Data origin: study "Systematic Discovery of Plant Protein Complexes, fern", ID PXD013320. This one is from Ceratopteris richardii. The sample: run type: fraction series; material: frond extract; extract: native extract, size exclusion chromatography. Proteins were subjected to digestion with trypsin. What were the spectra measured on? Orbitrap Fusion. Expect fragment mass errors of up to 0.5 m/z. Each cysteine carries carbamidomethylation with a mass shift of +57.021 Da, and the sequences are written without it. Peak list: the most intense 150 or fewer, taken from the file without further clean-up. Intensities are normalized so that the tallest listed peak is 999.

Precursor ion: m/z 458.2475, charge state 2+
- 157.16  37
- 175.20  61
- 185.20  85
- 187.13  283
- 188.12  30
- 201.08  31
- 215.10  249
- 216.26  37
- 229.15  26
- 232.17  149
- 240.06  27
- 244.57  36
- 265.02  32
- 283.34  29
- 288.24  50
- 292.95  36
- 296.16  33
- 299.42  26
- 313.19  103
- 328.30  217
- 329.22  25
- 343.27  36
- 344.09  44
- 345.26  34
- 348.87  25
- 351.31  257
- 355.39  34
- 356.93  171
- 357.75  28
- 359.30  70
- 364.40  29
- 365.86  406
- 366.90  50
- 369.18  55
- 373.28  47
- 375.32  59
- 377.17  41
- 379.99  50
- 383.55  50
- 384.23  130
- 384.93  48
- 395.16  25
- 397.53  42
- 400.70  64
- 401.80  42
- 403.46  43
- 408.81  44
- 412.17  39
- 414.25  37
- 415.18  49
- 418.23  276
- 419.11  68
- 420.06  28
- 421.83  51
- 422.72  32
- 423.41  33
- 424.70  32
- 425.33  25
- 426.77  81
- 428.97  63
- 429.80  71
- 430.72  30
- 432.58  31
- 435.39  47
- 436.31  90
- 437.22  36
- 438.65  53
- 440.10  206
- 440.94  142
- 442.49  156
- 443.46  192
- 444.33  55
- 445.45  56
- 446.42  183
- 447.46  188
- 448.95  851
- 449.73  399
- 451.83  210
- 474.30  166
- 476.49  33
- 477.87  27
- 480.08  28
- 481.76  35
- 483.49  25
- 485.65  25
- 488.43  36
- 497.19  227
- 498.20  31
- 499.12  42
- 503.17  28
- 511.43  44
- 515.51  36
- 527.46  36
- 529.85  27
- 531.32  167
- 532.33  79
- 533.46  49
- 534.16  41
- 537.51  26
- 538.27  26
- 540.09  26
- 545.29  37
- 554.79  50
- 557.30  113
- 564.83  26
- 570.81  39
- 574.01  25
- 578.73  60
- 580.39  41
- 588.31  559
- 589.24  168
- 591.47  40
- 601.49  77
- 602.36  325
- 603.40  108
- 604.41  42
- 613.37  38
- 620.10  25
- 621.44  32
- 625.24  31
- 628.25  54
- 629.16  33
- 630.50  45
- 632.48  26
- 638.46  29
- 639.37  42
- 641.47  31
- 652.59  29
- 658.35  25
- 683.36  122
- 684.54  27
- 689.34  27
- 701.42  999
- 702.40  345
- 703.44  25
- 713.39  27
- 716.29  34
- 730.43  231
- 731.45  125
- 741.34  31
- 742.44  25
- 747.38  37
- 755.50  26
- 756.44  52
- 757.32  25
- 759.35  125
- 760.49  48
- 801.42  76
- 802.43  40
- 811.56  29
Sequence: DVINDALR - firm, 99%
Chemical formula: C38H66N12O14; Calculated monoisotopic mass: 914.4821 Da; Mass error: -1.9 ppm; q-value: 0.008; From protein: Ribulose bisphosphate carboxylase/oxygenase activase, chloroplastic (KP509_28G001900, A0A8T2RAE8); Protein's organism: Ceratopteris richardii; Precursor neutral mass: 914.480 Da
What each peak is: 175.20 (y1), 288.24 (y2), 359.30 (y3), 474.30 (y4), 588.31 (y5), 701.42 (y6), 351.31 (y6(2+)), 215.10 (b2), 328.30 (b3), 557.30 (b5), 187.13 (a2), 448.95 (p-H2O(2+)), 589.24 (y5 M+1), 702.40 (y6 M+1)